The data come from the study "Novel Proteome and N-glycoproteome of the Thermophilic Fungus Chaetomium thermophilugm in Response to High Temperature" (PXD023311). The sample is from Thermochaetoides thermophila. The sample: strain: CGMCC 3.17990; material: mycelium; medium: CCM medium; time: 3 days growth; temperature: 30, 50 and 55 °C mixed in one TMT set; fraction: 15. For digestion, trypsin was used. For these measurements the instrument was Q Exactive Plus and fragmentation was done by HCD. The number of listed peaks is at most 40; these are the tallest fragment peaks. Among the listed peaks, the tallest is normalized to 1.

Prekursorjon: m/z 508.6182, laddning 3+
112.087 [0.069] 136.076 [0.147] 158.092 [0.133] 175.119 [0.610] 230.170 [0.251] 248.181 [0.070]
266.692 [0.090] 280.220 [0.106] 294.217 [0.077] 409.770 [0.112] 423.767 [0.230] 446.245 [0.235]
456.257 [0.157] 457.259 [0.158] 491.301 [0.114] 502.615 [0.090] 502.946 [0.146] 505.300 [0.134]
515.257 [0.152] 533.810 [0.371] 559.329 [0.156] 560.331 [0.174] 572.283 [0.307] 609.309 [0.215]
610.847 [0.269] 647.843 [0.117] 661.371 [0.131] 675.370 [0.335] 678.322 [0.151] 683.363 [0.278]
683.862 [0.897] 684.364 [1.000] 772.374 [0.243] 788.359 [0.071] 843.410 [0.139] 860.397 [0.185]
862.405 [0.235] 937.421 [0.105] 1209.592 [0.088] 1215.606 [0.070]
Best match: [TMT6plex]-K[TMT6plex]MQYGPGER [0.99]
Molecular formula: C61[13C]8H112N16[15N]2O18S
Monoisotopic mass: 1522.8332 Da
Mass error: -0.3 ppm
Matched intensity: 38%
Bonds covered: 6 of 8
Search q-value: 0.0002
Taxon: Chaetomium thermophilum
Precursor neutral mass: 1522.833 Da
Order not fixed by the main ion series: M2-Q3, P6-G7
Labelled peaks: [(112.087, "immonium R-17"), (136.076, "immonium Y"), (158.092, "y1-17"), (175.119, "y1"), (230.170, "whole tag"), (294.217, "b1^2"), (423.767, "b3^2"), (502.615, "p-18^3"), (502.946, "p-17^3"), (505.300, "b4^2"), (515.257, "y5"), (533.810, "b5^2"), (610.847, "b7^2"), (675.370, "b8^2"), (678.322, "y6"), (937.421, "y8")]